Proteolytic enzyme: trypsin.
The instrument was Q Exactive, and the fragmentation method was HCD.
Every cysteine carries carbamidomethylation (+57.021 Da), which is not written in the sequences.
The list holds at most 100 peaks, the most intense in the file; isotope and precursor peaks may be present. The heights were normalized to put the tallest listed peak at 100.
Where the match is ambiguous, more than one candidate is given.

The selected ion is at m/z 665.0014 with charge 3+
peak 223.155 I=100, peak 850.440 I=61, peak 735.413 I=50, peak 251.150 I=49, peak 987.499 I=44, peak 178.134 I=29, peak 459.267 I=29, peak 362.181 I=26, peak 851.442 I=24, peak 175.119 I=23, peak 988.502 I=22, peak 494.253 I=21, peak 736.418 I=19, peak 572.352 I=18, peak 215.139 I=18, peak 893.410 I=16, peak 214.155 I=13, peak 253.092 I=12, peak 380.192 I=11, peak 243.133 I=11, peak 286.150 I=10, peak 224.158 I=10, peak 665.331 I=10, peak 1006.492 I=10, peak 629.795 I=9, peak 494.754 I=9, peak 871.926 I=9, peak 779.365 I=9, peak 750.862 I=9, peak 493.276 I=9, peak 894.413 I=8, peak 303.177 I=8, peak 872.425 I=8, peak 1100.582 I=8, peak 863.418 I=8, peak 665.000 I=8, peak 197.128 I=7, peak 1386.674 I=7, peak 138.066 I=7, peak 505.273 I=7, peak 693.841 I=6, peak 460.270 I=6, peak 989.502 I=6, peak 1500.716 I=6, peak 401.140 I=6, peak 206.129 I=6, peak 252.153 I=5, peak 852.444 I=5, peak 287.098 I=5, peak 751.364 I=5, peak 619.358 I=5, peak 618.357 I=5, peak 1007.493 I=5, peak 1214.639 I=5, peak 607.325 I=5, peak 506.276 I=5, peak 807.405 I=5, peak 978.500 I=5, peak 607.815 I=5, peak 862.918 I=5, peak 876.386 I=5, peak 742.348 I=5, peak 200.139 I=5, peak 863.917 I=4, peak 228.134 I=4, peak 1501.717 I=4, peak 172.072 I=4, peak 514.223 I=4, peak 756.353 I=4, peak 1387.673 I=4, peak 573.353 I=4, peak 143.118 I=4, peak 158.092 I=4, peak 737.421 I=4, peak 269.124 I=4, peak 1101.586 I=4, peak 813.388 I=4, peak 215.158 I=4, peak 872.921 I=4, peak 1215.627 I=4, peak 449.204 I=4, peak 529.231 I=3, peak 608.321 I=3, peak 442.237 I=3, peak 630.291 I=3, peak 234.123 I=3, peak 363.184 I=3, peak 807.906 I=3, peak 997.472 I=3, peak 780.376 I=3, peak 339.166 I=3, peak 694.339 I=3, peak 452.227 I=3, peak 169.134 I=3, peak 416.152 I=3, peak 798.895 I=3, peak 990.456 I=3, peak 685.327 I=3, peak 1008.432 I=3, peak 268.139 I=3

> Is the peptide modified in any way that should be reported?
Negative.

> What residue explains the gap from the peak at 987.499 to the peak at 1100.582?
The two peaks differ by 113.083; this matches leucine or isoleucine (L/I), residue mass 113.084.

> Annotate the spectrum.
y1 (175.119) | y2 (303.177) | y4 (459.267) | y5 (572.352) | y6 (735.413) | y7 (850.440) | y8 (987.499) | y8^2 (494.253) | y9 (1100.582) | y10^2 (607.815) | y12 (1386.674) | y12^2 (693.841) | y13 (1500.716) | y13^2 (750.862) | y14^2 (807.405) | y15^2 (871.926) | b2 (251.150) | b3 (380.192) | b4 (493.276) | b5 (607.325) | b7 (779.365) | b8 (893.410) | b9 (1006.492) | b11^2 (629.795) | y1-NH3 (158.092) | y2-NH3 (286.150) | y4-NH3 (442.237) | y12-NH3^2 (685.327) | y13-NH3^2 (742.348) | y14-NH3^2 (798.895) | y15-H2O^2 (862.918) | y15-NH3^2 (863.418) | b3-H2O (362.181) | b8-NH3 (876.386) | a2 (223.155) | a9 (978.500) | p^3 (665.000) | int NG (172.072) | int IN-CO (200.139) | int IE-CO (215.139) | int IN (228.134) | int IE (243.133) | int HD (253.092) | int NGD (287.098) | int NGDN (401.140) | int HDY (416.152) | int DYLG (449.204) | a2 13C (224.158) | b2 13C (252.153) | b3-H2O 13C (363.184) | y4 13C (460.270) | y8^2 13C (494.754) | y5 13C (573.353) | y10^2 13C (608.321) | b11^2 13C (630.291) | p^3 13C (665.331) | y12^2 13C (694.339) | y6 13C (736.418) | y6 13C2 (737.421) | y13^2 13C (751.364) | y14^2 13C (807.906) | y7 13C (851.442) | y7 13C2 (852.444) | y15-NH3^2 13C (863.917) | y15^2 13C (872.425) | y15^2 13C2 (872.921) | b8 13C (894.413) | y8 13C (988.502) | y8 13C2 (989.502) | b9 13C (1007.493) | y9 13C (1101.586) | y12 13C (1387.673) | y13 13C (1501.717)

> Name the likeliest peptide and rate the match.
HIEINGDNLHDYLGVQR
Probability: 99%